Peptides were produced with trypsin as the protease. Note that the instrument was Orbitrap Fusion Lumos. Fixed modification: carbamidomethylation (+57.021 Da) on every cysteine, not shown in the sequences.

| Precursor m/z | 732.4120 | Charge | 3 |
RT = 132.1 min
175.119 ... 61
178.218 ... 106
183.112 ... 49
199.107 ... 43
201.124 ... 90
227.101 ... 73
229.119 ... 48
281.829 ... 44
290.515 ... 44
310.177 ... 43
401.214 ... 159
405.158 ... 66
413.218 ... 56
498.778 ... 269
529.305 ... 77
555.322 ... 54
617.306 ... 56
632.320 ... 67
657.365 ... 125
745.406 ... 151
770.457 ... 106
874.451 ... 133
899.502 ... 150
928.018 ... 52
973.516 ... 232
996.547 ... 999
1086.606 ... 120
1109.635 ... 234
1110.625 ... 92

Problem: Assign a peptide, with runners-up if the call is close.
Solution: {"EVIKPFCVILPEIQKPER": "confident"}

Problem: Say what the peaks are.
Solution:
175.12	y1
401.21	y3
529.31	y4
657.37	y5
770.46	y6
899.50	y7
996.55	y8
498.78	y8 2+
1109.64	y9
555.32	y9 2+
229.12	b2
874.45	b7
973.52	b8
1086.61	b9
201.12	a2
199.11	PE-CO internal
227.10	PE internal
405.16	PFC internal

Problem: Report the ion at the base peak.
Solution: m/z 996.547 represents y8, namely the last 8 residues (PEIQKPER), charge 1+.

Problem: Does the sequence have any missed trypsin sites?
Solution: Zero missed sites.